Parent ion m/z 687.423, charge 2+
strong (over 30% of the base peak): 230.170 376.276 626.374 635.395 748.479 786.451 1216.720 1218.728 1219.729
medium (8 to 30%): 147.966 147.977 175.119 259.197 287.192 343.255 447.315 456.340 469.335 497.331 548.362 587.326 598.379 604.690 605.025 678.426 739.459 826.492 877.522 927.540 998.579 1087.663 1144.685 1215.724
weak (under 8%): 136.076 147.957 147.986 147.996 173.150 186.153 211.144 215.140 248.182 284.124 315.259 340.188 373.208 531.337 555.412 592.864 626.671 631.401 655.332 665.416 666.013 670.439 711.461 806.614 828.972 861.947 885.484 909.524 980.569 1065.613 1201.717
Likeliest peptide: (tmt)-GPLEISTAK(tmt) - 99%
Elemental formula: C56[13C]8H110N12[15N]2O18; Theoretical neutral mass: 1372.8332 Da; Matched intensity: 54%; Bonds covered: 7 of 8; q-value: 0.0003; Protein match: Vacuolar protein sorting 13 homolog C (VPS13C, A0A8C0MZ44); Protein's organism: Canis lupus; Measured neutral mass: 1372.831 Da; Residues the ladder does not order: P2-L3
Assigned peaks: tag ion (230.170) | b_4 (626.374) | y_4 (635.395) | y_1 (376.276) | y_5 (748.479) | b_1 (287.192) | b_5 (739.459) | y_3 (548.362) | y_2 (447.315) | b_6 (826.492) | y_8 (1087.663) | a_3 (469.335) | y_6 (877.522) | a_4 (598.379) | p-H2O++ (678.426) | b_3 (497.331) | b_7 (927.540) | b_8 (998.579) | a_1 (259.197) | a_5 (711.461) | b_7-H2O (909.524) | int PLE (340.188) | b_8-H2O (980.569) | y_3-NH3 (531.337) | int ISTA (373.208)

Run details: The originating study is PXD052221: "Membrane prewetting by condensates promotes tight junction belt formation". The biological material was derived from Canis lupus familiaris. Experimental condition: strain: MDCK-II. The sample was digested using trypsin. The instrument was Orbitrap Fusion Lumos.